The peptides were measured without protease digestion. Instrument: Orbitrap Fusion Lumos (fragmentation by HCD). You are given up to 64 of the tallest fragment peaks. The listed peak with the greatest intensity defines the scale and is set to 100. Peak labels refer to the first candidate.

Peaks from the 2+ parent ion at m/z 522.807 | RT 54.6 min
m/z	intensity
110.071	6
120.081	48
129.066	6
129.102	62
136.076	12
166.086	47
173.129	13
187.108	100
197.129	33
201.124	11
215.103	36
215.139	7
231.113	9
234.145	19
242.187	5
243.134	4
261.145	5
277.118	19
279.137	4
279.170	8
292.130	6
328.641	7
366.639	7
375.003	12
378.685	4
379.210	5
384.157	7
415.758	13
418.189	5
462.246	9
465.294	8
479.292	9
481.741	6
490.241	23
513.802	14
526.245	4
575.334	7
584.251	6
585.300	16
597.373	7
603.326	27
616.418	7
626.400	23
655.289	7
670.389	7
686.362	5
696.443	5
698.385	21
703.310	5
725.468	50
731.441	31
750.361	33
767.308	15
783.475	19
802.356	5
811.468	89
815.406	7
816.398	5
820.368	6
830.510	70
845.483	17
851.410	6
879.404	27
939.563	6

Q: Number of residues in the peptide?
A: 9 residues long.

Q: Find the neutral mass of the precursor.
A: Mass (neutral) 1043.599 Da, computed as (m/z − 1.00728) × 2.

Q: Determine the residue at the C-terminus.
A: S = serine.

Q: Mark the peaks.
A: 234.145 y2 +KS | 616.418 y5 +RIL | 731.441 y6 +D | 830.510 y7 +V | 415.758 y7 2+ | 465.294 y8 2+ +V | 215.103 b2 +DV | 585.300 b5 +VDR | 698.385 b6 +I | 811.468 b7 +L | 939.563 b8 +K | 187.108 a2 | 670.389 a6 | 783.475 a7 | 513.802 prec-H2O 2+

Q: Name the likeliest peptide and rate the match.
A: DVVDRILKS
Match probability: 99%
Also possible: nothing close

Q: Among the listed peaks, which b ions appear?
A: b2, b5, b6, b7 and b8.

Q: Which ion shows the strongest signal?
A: Assignment for m/z 187.108: a2, i.e. the first 2 residues (DV), charge 1+, minus CO.

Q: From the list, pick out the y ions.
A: y2, y5, y6, y7 and y8.